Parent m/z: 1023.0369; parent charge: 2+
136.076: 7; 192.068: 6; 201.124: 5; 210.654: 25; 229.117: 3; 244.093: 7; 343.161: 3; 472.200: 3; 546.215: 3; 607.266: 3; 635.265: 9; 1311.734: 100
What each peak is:
Y immonium	136.076
a2	201.124
b2	229.117
internal-DGA	244.093
internal-DGAV	343.161
b5-18	546.215
b6	635.265
y13	1311.734
Rank 1: EVYDGAVPSGNSVAAVQLLR (0.60)
Measured neutral mass: 2044.059 Da

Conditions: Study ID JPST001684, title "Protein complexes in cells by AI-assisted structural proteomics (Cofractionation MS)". Source organism: Bacillus subtilis subsp. subtilis str. 168. The sample: strain: 168. Protease: trypsin. These spectra were measured on Q Exactive.